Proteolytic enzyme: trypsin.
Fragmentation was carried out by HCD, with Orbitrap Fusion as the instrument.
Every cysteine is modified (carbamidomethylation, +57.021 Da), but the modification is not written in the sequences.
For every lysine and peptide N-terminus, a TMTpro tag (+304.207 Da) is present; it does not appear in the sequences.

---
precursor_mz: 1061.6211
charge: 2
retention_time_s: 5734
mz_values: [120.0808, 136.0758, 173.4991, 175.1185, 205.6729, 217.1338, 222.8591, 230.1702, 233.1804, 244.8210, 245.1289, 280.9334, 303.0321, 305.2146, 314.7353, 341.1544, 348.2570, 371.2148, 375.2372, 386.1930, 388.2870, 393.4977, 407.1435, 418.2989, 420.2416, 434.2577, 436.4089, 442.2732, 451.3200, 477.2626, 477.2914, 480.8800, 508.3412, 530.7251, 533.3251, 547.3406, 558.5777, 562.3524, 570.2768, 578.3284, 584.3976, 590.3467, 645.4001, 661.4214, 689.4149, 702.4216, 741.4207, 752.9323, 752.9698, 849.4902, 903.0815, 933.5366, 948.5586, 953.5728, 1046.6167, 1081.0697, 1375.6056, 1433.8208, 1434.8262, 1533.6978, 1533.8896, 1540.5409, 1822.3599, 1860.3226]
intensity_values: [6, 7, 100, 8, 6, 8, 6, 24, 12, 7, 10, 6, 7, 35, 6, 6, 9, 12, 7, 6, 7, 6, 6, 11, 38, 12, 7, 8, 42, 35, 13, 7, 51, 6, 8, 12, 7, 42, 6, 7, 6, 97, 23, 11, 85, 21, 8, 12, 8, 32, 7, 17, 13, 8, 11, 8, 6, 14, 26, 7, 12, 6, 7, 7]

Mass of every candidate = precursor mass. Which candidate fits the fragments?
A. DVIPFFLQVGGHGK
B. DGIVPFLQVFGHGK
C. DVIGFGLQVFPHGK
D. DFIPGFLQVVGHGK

Candidate B: DGIVPFLQVFGHGK.

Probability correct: 99%
Peak labels:
- imm F, 120.0808
- internal PF-CO, 217.1338
- internal PF, 245.1289
- tag ion, 305.2146
- b1+, 420.2416
- y1+, 451.3200
- b2+, 477.2626
- y2+, 508.3412
- a3+, 562.3524
- b3+, 590.3467
- y3+, 645.4001
- a4+, 661.4214
- b4+, 689.4149
- y4+, 702.4216
- y5+, 849.4902
- b6+, 933.5366
- y6+, 948.5586
- b7+, 1046.6167
- y10+, 1433.8208